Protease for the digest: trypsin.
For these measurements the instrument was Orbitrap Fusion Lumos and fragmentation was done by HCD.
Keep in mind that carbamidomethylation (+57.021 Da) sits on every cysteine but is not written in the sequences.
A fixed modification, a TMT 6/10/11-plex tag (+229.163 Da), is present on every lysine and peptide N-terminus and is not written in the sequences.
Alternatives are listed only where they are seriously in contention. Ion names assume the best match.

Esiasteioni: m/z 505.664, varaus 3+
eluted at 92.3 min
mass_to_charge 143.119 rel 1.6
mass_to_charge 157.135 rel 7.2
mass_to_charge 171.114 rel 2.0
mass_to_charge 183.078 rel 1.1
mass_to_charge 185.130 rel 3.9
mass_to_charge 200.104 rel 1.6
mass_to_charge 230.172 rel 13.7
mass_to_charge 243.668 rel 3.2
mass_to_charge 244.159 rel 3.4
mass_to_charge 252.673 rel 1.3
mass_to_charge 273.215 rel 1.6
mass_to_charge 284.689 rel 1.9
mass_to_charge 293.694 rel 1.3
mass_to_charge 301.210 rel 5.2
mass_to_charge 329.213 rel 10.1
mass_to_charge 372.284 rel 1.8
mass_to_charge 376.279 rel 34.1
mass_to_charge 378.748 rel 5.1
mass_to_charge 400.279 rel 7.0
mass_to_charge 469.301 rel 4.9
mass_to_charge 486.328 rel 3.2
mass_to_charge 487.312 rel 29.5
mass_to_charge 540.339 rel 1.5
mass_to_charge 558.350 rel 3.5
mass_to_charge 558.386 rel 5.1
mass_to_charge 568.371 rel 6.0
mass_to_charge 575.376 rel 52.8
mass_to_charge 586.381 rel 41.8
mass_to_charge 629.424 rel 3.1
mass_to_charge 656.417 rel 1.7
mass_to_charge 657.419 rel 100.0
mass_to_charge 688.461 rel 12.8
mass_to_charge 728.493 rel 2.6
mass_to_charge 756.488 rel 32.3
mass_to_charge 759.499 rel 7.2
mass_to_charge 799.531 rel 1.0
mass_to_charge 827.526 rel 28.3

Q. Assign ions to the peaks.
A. y1 +K 376.279; y2++ +Q 252.673; y3 +A 575.376; y4 +I 688.461; y5 +A 759.499; b1 +A 301.210; b2 +V 400.279; b3 +S 487.312; b4 +V 586.381; b5 +A 657.419; b6 +V 756.488; b7 +A 827.526; y2-H2O 486.328; y2-NH3++ 244.159; b3-H2O 469.301; b4-H2O 568.371; a1 273.215; a2 372.284; a4 558.386; a5 629.424; a6 728.493; a7 799.531; VA-CO internal 143.119; AI-CO internal 157.135; VA internal 171.114; AI internal 185.130; AQ internal 200.104; intact tag 230.172

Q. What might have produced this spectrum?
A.
* AVSVAVAIAQK - 99%